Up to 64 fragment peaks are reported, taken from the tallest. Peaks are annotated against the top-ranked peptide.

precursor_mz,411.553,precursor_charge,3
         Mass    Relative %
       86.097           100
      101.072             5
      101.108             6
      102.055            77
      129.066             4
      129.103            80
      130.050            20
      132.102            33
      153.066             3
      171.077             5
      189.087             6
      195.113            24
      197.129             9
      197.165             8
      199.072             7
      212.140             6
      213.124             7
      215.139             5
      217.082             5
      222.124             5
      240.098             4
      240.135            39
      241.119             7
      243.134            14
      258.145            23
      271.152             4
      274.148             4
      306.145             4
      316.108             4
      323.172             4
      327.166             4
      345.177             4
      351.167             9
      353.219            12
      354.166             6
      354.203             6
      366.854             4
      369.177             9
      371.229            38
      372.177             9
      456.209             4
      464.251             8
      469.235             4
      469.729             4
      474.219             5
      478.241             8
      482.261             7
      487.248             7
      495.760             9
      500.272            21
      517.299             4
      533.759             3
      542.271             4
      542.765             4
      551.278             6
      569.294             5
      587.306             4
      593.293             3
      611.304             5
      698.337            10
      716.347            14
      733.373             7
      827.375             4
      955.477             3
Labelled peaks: 86.097 imm. L/I, 101.072 imm. Q, 101.108 a1, 102.055 imm. E, 132.102 y1, 189.087 int ES-28, 199.072 int ES-18, 217.082 int ES, 240.135 b2-18, 241.119 b2-17, 243.134 y2-17, 258.145 b2, 327.166 int SEK-18, 345.177 int SEK, 353.219 b3-18, 354.203 b3-17, 371.229 b3, 372.177 y3-17, 474.219 int ESEK, 478.241 b8-18^2+, 482.261 b4-18, 487.248 b8^2+, 500.272 b4, 517.299 y4, 542.271 b9-18^2+, 542.765 b9-17^2+, 551.278 b9^2+, 569.294 b5-18, 587.306 b5, 698.337 b6-18, 716.347 b6, 733.373 y6, 955.477 b8-18
Hits: {"KELESEKEQL": "99%"}
Calculated monoisotopic mass: 1231.6296 Da
Explained intensity: 65%
Taxon: Homo sapiens
Neutral mass: 1231.637 Da

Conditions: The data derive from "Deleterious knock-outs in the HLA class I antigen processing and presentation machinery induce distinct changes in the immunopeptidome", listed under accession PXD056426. Species: Homo sapiens. Protease treatment was omitted before the peptides were measured. Fragmentation: HCD; instrument: Q Exactive HF.